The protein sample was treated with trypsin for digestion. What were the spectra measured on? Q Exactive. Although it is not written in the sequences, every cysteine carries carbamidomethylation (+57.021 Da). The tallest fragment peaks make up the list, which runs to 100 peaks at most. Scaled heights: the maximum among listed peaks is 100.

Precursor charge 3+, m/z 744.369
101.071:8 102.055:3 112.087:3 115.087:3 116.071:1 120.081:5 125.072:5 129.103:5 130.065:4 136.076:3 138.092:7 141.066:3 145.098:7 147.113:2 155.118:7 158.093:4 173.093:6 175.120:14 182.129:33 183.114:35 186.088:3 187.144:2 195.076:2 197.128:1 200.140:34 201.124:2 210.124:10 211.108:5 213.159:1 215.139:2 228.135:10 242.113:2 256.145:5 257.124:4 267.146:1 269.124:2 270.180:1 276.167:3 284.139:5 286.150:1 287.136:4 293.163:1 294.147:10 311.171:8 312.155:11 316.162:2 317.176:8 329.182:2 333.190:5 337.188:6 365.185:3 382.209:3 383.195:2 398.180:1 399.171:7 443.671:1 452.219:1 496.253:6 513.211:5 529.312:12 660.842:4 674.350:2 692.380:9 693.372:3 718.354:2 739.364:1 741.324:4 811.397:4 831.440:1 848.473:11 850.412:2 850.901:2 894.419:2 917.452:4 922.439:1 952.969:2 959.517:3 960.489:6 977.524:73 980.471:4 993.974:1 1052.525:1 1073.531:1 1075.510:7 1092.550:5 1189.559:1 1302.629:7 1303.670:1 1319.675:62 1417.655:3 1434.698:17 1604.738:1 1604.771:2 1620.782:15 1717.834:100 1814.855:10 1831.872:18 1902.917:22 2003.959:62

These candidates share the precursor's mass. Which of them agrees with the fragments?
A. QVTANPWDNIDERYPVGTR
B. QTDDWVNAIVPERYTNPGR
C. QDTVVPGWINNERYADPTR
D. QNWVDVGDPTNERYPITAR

Best fit: A

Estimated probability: 99%
Peak labels: 175.120 [y1]; 276.167 [y2]; 333.190 [y3]; 529.312 [y5]; 692.380 [y6]; 848.473 [y7]; 977.524 [y8]; 1092.550 [y9]; 1319.675 [y11]; 1434.698 [y12]; 1620.782 [y13]; 1717.834 [y14]; 1831.872 [y15]; 1902.917 [y16]; 2003.959 [y17]; 228.135 [b2]; 329.182 [b3]; 158.093 [y1-17]; 316.162 [y3-17]; 831.440 [y7-17]; 959.517 [y8-18]; 960.489 [y8-17]; 1075.510 [y9-17]; 1302.629 [y11-17]; 1417.655 [y12-17]; 850.412 [y14-18^2]; 850.901 [y14-17^2]; 1814.855 [y15-17]; 993.974 [y17-17^2]; 210.124 [b2-18]; 211.108 [b2-17]; 311.171 [b3-18]; 312.155 [b3-17]; 382.209 [b4-18]; 383.195 [b4-17]; 496.253 [b5-18]; 894.419 [b8-18]; 101.071 [a1]; 200.140 [a2]; 145.098 [int. TA-28]; 173.093 [int. TA]; 183.114 [int. VT-18]; 186.088 [int. AN]; 197.128 [int. PV]; 201.124 [int. VT]; 256.145 [int. PW-28]; 269.124 [int. TAN-18]; 284.139 [int. PW]; 286.150 [int. ER]; 287.136 [int. TAN]; 399.171 [int. PWD]; 513.211 [int. NPWD]; 741.324 [int. PWDNID]; 102.055 [E immonium]; 112.087 [R-17 immonium]; 136.076 [Y immonium]